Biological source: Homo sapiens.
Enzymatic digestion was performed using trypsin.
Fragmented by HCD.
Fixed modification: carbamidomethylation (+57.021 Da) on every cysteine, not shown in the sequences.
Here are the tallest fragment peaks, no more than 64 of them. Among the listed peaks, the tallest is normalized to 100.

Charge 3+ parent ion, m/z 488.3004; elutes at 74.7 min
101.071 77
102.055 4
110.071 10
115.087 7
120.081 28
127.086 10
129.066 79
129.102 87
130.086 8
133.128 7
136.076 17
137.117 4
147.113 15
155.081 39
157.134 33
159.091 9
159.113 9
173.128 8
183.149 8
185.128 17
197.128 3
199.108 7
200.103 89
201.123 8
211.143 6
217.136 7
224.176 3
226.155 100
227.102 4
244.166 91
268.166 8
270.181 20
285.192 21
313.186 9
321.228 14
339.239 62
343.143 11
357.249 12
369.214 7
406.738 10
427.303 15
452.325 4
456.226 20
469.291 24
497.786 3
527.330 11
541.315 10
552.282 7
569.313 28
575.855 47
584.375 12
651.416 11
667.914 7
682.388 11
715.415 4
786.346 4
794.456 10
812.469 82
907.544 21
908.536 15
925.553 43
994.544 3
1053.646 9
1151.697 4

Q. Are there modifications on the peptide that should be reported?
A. No modifications to list.

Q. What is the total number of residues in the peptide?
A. Length: 14 residues.

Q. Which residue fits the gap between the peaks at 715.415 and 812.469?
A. The separation is 97.054, consistent with proline (P) at residue mass 97.053.

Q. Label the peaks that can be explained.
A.
147.113: y1 +K
244.166: y2 +P
357.249: y3 +L
584.375: y5 +NL
715.415: y6 +M
812.469: y7 +P
406.738: y7^2+
925.553: y8 +L
1053.646: y9 +K
527.330: y9^2+
575.855: y10^2+ +P
667.914: y12^2+ +AL
469.291: y13^3+ +A
129.066: b2 +GA
200.103: b3 +A
313.186: b4 +L
651.416: b7 +PKL
129.102: y1-H2O
130.086: y1-NH3
226.155: y2-H2O
339.239: y3-H2O
452.325: y4-H2O
908.536: y8-NH3
101.071: a2
285.192: a4
157.134: internal AL-CO
183.149: internal LP-CO
185.128: internal AL
211.143: internal LP
343.143: internal PMN
456.226: internal LPMN
569.313: internal PMNLL

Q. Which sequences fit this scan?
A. GAALPKLPMNLLPK
How sure: 99%